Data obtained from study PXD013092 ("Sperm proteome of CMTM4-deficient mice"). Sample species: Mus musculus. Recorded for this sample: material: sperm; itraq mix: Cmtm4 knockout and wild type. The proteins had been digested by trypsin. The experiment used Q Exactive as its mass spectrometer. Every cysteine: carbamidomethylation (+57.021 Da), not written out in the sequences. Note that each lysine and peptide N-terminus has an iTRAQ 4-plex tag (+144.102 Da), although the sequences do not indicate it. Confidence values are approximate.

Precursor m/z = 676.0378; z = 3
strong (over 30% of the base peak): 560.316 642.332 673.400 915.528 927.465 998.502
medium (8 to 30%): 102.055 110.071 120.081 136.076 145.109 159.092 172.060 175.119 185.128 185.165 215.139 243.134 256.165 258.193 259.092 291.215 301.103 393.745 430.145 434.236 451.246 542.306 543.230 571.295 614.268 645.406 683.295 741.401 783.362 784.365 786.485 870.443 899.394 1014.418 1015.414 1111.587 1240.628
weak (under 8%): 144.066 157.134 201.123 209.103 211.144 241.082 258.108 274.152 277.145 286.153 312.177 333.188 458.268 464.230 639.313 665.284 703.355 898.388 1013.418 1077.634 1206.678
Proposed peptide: LTSNILELAGEVAHTTGR (99%)
Modified residues: only the fixed ones
Molecular formula: C84[13C]3H148N25[15N]O29
Monoisotopic mass: 2025.0977 Da
Matched intensity: 63%
Bond coverage: 14 of 17
Measured neutral mass: 2025.092 Da
Specificity: one end was not made by the enzyme
Fragment assignments: {"175.119": "y1", "333.188": "y3", "434.236": "y4", "571.295": "y5", "286.153": "y5 2+", "642.332": "y6", "741.401": "y7", "870.443": "y8", "927.465": "y9", "998.502": "y10", "1111.587": "y11", "1240.628": "y12", "258.193": "b1", "560.316": "b4", "673.400": "b5", "786.485": "b6", "915.528": "b7", "277.145": "y5-H2O 2+", "542.306": "b4-H2O", "645.406": "a5", "157.134": "LA-CO internal", "185.128": "LA internal", "209.103": "AH internal", "215.139": "LE-CO internal", "243.134": "LE internal", "258.108": "AGE internal", "102.055": "imm(E)", "110.071": "imm(H)", "145.109": "whole tag"}